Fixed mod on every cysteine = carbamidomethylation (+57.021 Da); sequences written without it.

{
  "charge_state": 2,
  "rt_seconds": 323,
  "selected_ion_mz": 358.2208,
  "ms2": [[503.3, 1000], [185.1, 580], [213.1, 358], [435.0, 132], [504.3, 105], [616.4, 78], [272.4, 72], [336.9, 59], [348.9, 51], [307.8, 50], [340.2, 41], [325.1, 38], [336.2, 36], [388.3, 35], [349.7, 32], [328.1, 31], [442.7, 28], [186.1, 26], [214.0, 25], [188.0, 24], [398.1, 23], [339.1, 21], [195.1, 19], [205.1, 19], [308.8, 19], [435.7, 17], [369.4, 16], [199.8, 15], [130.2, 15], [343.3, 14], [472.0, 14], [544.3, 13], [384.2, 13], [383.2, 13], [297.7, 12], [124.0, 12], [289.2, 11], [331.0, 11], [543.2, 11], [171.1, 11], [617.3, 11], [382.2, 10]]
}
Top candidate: VIDVAAK
P(correct): 95%
Formula: C32H58N8O10; Error: -0.8 ppm; Cleavages seen: 3 of 6; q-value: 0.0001; Observed mass: 714.427 Da
Labelled peaks: 503.3 = y5 | 185.1 = a2 | 213.1 = b2 | 504.3 = y5+i | 616.4 = y6 | 388.3 = y4 | 328.1 = b3 | 617.3 = y6+i

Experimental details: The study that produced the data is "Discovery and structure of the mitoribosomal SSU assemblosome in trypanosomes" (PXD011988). Biological source: Trypanosoma brucei brucei TREU927. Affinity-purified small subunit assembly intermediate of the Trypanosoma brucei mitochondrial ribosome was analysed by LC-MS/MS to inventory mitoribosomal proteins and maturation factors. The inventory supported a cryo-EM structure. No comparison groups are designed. The sample: strain: TREU927; material: affinity-purified mitoribosomal small subunit assembly intermediate. Enzyme: trypsin. The data come from LTQ Orbitrap Elite. Low-resolution MS/MS; allow 0.5 m/z on fragment masses.